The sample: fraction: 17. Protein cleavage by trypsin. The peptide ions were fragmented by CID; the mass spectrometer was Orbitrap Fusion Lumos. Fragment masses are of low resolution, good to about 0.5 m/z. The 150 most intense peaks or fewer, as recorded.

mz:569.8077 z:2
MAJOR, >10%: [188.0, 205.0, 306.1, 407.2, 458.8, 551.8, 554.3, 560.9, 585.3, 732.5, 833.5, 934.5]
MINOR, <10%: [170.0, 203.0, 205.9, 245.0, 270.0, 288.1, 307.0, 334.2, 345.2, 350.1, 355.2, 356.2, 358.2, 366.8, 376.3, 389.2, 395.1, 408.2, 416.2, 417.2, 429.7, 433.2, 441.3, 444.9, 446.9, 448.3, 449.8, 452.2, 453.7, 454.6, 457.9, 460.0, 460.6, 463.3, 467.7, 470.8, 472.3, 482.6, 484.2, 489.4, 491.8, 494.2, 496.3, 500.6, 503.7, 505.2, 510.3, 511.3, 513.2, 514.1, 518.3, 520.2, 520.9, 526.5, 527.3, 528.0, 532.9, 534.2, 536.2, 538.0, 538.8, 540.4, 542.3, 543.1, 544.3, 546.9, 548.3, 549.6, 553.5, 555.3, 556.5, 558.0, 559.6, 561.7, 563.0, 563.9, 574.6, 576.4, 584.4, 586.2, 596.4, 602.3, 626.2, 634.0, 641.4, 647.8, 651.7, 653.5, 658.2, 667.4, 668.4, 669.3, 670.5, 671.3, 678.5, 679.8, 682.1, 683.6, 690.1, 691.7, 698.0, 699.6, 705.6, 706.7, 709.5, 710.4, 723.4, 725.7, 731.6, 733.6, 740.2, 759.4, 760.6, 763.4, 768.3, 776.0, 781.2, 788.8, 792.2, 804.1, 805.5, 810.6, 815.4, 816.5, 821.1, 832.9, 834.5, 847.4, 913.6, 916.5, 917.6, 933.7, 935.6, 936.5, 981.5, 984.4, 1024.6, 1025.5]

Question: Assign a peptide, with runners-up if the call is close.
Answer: (tmt)-QNLFTTW [0.99]

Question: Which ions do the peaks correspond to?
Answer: {"188.0": "y1-NH3", "205.0": "y1", "306.1": "y2", "407.2": "y3", "408.2": "y3 13C", "554.3": "y4", "555.3": "y4 13C", "560.9": "precursor-H2O²⁺", "585.3": "b3", "586.2": "b3 13C", "667.4": "y5", "668.4": "y5 13C", "732.5": "b4", "733.6": "b4 13C", "833.5": "b5", "834.5": "b5 13C", "916.5": "b6-H2O", "917.6": "b6-H2O 13C", "934.5": "b6", "935.6": "b6 13C"}